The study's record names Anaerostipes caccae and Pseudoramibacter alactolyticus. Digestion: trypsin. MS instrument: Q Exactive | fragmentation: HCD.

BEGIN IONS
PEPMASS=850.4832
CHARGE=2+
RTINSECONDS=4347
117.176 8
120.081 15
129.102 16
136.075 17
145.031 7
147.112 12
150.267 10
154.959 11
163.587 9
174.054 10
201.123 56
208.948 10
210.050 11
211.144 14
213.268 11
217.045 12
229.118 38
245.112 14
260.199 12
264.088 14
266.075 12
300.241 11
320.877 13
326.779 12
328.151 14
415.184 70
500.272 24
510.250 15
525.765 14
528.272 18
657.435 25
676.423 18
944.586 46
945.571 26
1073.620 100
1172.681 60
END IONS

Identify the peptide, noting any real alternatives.
DIEGLVESSLNLGILK
P(correct): 99%
Not ruled out: nothing close

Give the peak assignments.
y10+ = 1073.620 | b4+ = 415.184 | y11+ = 1172.681 | a2+ = 201.123 | y9+ = 944.586 | b2+ = 229.118 | y6+ = 657.435 | a5+ = 500.272 | b5+ = 528.272 | y1-H2O+ = 129.102 | b5-H2O+ = 510.250 | y1+ = 147.112 | y2+ = 260.199

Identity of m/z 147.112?
The peak at m/z 147.112 belongs to y1+, i.e. the last residue (K), charge 1+.